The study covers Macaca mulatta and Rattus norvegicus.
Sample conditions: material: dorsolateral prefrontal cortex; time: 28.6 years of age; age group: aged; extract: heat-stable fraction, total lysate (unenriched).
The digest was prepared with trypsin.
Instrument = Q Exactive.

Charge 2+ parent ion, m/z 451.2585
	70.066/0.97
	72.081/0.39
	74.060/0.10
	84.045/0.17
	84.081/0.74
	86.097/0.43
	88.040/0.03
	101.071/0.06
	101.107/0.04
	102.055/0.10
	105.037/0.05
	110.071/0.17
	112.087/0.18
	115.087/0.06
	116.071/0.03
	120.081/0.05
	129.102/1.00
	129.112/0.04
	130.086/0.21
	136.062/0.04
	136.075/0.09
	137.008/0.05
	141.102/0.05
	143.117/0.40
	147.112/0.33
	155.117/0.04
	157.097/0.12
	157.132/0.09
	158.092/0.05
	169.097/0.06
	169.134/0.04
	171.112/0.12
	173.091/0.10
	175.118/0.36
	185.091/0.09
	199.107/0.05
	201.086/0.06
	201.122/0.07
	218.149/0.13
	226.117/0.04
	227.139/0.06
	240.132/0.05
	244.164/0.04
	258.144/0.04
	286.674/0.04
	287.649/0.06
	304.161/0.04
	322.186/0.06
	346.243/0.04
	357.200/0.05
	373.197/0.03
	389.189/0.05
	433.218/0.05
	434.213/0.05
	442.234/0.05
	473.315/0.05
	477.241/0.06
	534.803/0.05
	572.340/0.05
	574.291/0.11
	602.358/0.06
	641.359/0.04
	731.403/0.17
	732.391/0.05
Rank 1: AVEEAVKR, probability 0.80 or something unlisted, probability 0.20
Neutral mass: 900.502 Da
Annotated peaks:
	70.066/0.97 (?)
	72.081/0.39 (immonium V)
	74.060/0.10 (?)
	84.045/0.17 (immonium E-H2O)
	84.081/0.74 (immonium K-NH3)
	86.097/0.43 (?)
	88.040/0.03 (?)
	101.071/0.06 (?)
	101.107/0.04 (immonium K)
	102.055/0.10 (immonium E)
	105.037/0.05 (?)
	110.071/0.17 (?)
	112.087/0.18 (immonium R-NH3)
	115.087/0.06 (?)
	116.071/0.03 (?)
	120.081/0.05 (?)
	129.102/1.00 (?)
	129.112/0.04 (immonium R)
	130.086/0.21 (?)
	136.062/0.04 (?)
	136.075/0.09 (?)
	137.008/0.05 (?)
	141.102/0.05 (?)
	143.117/0.40 (a2)
	147.112/0.33 (?)
	155.117/0.04 (?)
	157.097/0.12 (?)
	157.132/0.09 (?)
	158.092/0.05 (y1-NH3)
	169.097/0.06 (?)
	169.134/0.04 (?)
	171.112/0.12 (b2)
	173.091/0.10 (?)
	175.118/0.36 (y1)
	185.091/0.09 (?)
	199.107/0.05 (?)
	201.086/0.06 (?)
	201.122/0.07 (?)
	218.149/0.13 (?)
	226.117/0.04 (?)
	227.139/0.06 (?)
	240.132/0.05 (?)
	244.164/0.04 (?)
	258.144/0.04 (?)
	286.674/0.04 (?)
	287.649/0.06 (?)
	304.161/0.04 (?)
	322.186/0.06 (?)
	346.243/0.04 (?)
	357.200/0.05 (y6-H2O²⁺)
	373.197/0.03 (?)
	389.189/0.05 (?)
	433.218/0.05 (?)
	434.213/0.05 (?)
	442.234/0.05 (?)
	473.315/0.05 (y4)
	477.241/0.06 (?)
	534.803/0.05 (?)
	572.340/0.05 (?)
	574.291/0.11 (?)
	602.358/0.06 (y5)
	641.359/0.04 (?)
	731.403/0.17 (y6)
	732.391/0.05 (?)